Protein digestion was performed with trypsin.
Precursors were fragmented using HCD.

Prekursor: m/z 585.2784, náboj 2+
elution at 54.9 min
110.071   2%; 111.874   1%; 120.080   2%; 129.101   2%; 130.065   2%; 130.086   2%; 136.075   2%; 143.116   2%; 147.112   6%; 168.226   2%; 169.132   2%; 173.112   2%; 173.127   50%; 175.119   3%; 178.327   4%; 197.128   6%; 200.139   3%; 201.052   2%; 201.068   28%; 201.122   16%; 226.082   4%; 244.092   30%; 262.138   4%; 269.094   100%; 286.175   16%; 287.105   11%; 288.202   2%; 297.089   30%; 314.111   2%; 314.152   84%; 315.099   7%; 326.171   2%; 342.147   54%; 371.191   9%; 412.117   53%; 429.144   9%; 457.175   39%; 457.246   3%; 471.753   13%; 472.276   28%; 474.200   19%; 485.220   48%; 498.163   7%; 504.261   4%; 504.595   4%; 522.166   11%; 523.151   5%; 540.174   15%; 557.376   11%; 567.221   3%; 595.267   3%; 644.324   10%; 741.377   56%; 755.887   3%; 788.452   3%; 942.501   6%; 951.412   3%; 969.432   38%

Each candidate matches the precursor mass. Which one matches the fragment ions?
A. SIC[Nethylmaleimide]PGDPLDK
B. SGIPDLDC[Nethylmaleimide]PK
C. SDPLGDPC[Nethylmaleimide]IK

Option A. The b and y ion matches total 9 for A, 1 for B and 1 for C.

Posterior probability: 99%
Peak annotations:
129.101  y1-H2O
130.086  y1-NH3
147.112  y1
173.127  a2
201.122  b2
262.138  y2
314.152  y6-NH3++
326.171  internal DPL
371.191  y7++
472.276  y4
485.220  y8++
498.163  internal C[Nethylmaleimide]PGD
595.267  internal PGDPLD
644.324  y6
741.377  y7
951.412  y8-H2O
969.432  y8